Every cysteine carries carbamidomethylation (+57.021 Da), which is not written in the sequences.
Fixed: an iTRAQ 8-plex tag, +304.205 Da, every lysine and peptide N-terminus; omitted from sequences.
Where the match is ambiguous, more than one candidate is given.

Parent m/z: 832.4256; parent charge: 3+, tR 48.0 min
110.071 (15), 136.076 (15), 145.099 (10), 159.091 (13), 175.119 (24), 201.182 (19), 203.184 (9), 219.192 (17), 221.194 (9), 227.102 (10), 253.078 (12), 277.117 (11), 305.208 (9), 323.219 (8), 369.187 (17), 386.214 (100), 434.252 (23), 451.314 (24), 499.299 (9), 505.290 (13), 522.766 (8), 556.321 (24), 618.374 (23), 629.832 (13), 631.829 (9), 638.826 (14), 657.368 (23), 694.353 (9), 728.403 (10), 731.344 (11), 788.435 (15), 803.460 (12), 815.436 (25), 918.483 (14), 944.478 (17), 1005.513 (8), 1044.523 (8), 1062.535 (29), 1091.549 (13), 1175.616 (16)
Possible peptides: not identified
Observed mass: 2494.255 Da

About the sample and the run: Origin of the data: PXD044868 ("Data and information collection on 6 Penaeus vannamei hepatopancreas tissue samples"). The origin of the sample is Penaeus vannamei. Sample conditions: material: hepatopancreas; treatment: white spot syndrome virus infection; time: 12 h post infection. Enzyme used for proteolysis: trypsin. Mass spectrometer used: Q Exactive HF.